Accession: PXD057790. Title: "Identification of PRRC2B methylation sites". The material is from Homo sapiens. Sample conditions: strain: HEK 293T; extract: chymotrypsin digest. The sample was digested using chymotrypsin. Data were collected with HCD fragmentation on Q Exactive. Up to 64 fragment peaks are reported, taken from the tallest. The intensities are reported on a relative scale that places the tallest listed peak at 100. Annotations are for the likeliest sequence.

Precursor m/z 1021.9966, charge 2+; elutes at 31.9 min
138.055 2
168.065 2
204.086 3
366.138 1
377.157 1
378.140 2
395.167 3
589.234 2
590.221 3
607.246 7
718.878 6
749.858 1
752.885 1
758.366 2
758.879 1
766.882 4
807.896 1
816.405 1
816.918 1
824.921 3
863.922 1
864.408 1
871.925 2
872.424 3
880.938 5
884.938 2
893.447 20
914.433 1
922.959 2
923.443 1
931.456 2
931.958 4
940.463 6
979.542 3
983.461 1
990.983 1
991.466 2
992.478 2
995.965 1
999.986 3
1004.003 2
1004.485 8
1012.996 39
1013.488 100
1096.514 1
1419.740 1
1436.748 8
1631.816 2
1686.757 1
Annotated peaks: {"377.157": "b3-H2O", "378.140": "b3-NH3", "395.167": "b3", "589.234": "b5-H2O", "590.221": "b5-NH3", "607.246": "b5", "718.878": "y12++", "758.366": "b13-NH3++", "766.882": "b13++", "807.896": "b14-NH3++", "824.921": "y14++", "871.925": "b15-H2O++", "872.424": "b15-NH3++", "880.938": "b15++", "884.938": "y15-NH3++", "893.447": "y15++", "931.456": "b16++", "931.958": "b16++ isotope", "1012.996": "prec-H2O++", "1013.488": "prec-NH3++", "1436.748": "y12", "1631.816": "b14"}
Assignment: QEHPDLARRTAQEVETY (confidence 0.99)
Modified residues: none
Molecular formula: C86H135N27O31
Calculated mass: 2041.9817 Da
From protein: Probable ATP-dependent RNA helicase DDX5 (DDX5, P17844)
Neutral mass: 2041.979 Da
Order taken from the database: Q1-E2, P4-D5, L6-E13